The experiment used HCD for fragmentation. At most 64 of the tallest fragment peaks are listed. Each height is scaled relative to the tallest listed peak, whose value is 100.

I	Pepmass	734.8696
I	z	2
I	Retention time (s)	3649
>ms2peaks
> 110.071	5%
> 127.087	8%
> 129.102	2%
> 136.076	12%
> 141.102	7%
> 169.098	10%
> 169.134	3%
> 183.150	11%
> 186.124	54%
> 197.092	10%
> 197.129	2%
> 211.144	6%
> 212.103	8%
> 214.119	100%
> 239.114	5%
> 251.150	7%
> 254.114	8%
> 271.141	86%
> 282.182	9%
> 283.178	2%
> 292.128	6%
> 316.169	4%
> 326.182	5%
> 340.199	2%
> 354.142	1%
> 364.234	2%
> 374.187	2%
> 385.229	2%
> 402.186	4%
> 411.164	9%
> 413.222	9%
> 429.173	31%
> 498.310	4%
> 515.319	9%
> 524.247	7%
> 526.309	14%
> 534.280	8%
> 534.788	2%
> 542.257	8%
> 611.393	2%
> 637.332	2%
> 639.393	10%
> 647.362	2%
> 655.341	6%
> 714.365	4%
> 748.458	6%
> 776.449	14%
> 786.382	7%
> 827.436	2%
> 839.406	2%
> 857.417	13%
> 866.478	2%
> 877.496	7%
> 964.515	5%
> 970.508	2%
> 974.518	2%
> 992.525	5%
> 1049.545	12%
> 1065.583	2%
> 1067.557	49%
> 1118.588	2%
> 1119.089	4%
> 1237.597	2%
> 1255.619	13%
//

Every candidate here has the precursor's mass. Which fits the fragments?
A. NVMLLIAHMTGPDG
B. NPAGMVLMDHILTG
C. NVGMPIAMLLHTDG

C
Matched b and y ions: 2 for A, 3 for B and 12 for C.

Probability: 99%
Assigned peaks:
ion	m/z
b2	214.119
b3	271.141
a2	186.124
y10	1067.557
y4	429.173
int(PIAML)	526.309
y12	1255.619
y8	857.417
y10-H2O	1049.545
int(PI-CO)	183.150
b2-NH3	197.092
int(PIAMLL)	639.393
int(PIA)	282.182
y4-H2O	411.164
int(MPIA)	413.222
y10++	534.280
b3-NH3	254.114
y5	542.257
y5-H2O	524.247
y7	786.382
int(LH)	251.150
y6	655.341
int(PI)	211.144
H immonium	110.071
int(HT)	239.114
int(IAM)	316.169
b4	402.186
y12-H2O	1237.597
y6-H2O	637.332
a4	374.187
y8-H2O	839.406
int(LLH)	364.234
y9	970.508
int(HTD)	354.142